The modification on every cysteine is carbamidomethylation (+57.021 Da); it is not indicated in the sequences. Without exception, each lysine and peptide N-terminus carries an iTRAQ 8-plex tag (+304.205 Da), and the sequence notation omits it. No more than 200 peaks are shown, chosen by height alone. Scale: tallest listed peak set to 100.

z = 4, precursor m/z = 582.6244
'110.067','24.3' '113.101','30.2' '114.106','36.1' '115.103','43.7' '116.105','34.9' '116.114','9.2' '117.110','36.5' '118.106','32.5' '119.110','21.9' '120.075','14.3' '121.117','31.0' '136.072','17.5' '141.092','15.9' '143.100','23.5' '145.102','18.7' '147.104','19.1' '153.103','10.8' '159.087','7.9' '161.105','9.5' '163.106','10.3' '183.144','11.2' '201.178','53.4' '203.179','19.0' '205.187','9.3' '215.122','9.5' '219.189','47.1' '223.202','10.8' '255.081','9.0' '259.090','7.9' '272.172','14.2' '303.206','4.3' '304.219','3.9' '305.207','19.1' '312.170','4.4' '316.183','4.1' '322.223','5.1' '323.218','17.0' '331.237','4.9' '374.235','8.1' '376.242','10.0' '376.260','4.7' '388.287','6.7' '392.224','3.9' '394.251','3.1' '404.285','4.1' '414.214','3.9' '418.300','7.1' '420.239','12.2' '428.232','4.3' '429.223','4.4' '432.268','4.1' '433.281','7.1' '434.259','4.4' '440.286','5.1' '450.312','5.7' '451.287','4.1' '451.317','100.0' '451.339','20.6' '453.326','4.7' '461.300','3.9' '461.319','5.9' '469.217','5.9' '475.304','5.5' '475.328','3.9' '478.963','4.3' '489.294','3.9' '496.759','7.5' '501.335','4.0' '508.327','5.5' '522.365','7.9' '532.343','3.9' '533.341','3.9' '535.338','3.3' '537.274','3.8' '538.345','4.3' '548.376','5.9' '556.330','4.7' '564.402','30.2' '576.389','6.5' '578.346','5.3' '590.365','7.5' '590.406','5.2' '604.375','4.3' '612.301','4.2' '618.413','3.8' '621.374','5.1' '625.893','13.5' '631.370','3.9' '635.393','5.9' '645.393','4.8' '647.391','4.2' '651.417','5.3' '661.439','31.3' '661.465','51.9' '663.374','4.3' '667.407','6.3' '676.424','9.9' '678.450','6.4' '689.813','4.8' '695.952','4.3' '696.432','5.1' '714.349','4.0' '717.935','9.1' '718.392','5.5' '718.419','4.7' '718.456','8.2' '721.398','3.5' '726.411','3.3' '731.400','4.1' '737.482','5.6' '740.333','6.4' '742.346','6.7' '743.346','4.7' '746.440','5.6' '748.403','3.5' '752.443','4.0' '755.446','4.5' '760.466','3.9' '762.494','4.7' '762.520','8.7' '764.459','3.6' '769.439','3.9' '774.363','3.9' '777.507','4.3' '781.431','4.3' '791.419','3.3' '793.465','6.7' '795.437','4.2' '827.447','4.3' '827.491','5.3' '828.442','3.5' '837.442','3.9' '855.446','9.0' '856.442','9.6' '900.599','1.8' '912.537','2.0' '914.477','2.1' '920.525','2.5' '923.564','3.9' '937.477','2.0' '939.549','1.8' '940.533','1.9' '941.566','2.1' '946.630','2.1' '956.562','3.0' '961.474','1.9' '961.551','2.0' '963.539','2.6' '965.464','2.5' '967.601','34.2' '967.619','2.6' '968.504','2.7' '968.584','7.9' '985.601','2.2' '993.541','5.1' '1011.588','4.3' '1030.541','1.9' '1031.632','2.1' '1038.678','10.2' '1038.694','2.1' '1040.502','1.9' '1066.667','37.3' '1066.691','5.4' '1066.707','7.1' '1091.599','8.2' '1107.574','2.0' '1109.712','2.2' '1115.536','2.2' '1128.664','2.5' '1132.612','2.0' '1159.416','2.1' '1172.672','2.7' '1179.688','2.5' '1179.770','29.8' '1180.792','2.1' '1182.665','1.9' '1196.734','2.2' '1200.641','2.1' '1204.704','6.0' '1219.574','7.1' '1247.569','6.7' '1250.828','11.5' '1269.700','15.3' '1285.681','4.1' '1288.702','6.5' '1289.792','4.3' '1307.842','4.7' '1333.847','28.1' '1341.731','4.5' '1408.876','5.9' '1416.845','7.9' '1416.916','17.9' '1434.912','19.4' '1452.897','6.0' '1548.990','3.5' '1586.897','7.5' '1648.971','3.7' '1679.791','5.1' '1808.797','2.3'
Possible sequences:
  KTEVLATTITPLK, probability 99%
PTMs: only the fixed ones
Theoretical neutral mass: 2326.4604 Da
Mass error: +3.5 ppm
Precursor neutral mass: 2326.468 Da
Order not fixed by the main ion series: K1-E3
Identified fragments:
* 113.101 = tag reporter
* 114.106 = tag reporter
* 115.103 = tag reporter
* 116.105 = tag reporter
* 116.114 = tag reporter
* 117.110 = tag reporter
* 118.106 = tag reporter
* 119.110 = tag reporter
* 121.117 = tag reporter
* 331.237 = y3 2+
* 451.317 = y1
* 475.304 = b3-H2O 2+
* 564.402 = y2
* 625.893 = b6 2+
* 661.465 = y3
* 667.407 = b7-H2O 2+
* 676.424 = b7 2+
* 717.935 = b8-H2O 2+
* 762.494 = y4
* 967.601 = b3
* 1038.678 = a4
* 1066.667 = b4
* 1179.770 = b5
* 1333.847 = b7-H2O
* 1452.897 = b8

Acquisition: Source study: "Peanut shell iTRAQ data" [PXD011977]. Sample organism: Arachis hypogaea. Proteins were digested with trypsin. Instrument for these spectra: TripleTOF 5600.